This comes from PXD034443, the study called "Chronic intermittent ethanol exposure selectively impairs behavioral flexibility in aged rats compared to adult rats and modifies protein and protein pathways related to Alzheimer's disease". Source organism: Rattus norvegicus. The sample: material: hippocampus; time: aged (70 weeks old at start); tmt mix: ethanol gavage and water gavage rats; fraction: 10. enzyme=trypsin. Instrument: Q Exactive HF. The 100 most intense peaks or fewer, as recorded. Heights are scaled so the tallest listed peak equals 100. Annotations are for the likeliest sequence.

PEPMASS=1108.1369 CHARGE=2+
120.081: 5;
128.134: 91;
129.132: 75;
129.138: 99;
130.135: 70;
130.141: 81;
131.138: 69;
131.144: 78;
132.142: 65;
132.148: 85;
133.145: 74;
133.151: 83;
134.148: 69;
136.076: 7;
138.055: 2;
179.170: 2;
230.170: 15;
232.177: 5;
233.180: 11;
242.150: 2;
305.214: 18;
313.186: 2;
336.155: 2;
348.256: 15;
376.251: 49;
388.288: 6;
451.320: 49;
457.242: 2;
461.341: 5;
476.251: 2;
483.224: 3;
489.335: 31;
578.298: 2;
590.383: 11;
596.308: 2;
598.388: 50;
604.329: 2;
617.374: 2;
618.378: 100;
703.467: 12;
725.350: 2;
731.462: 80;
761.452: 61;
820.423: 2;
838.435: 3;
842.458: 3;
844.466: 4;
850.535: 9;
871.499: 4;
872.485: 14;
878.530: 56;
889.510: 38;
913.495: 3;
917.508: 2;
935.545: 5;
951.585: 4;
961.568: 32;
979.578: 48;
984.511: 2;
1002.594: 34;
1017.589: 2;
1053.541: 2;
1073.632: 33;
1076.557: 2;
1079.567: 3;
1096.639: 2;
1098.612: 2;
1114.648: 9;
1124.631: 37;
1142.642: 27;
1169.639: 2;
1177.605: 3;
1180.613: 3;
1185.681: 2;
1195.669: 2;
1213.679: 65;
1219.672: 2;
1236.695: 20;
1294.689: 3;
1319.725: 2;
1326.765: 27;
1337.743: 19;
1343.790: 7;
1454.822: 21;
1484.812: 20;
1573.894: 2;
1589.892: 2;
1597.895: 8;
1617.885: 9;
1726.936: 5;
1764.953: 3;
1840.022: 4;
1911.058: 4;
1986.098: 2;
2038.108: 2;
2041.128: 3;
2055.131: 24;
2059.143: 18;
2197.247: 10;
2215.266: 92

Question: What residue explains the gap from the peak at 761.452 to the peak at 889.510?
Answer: gap=128.058; residue=glutamine (Q); residue mass=128.059

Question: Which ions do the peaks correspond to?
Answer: 451.320 y1 | 598.388 y2 | 761.452 y3 | 889.510 y4 | 1002.594 y5 | 1073.632 y6 | 1236.695 y7 | 1337.743 y8 | 1484.812 y9 | 1597.895 y10 | 1726.936 y11 | 1840.022 y12 | 376.251 b1 | 489.335 b2 | 618.378 b3 | 731.462 b4 | 878.530 b5 | 979.578 b6 | 1142.642 b7 | 1213.679 b8 | 1326.765 b9 | 1454.822 b10 | 1617.885 b11 | 1764.953 b12 | 871.499 y4-H2O | 872.485 y4-NH3 | 1219.672 y7-NH3 | 1319.725 y8-H2O | 961.568 b6-H2O | 1124.631 b7-H2O | 1195.669 b8-H2O | 348.256 a1 | 461.341 a2 | 590.383 a3 | 703.467 a4 | 850.535 a5 | 951.585 a6 | 1114.648 a7 | 1185.681 a8 | 1589.892 a11 | 2215.266 precursor | 242.150 int(LQ) | 313.186 int(ALQ) | 336.155 int(TYA) | 476.251 int(YALQ) | 483.224 int(FTYA) | 120.081 imm F | 136.076 imm Y | 305.214 whole tag | 128.134 tag reporter | 129.132 tag reporter | 129.138 tag reporter | 130.135 tag reporter | 130.141 tag reporter | 131.138 tag reporter | 131.144 tag reporter | 132.142 tag reporter | 132.148 tag reporter | 133.145 tag reporter | 133.151 tag reporter | 134.148 tag reporter

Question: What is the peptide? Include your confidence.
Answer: (+304.21)-ALEIFTYALQYFK(+304.21) 99%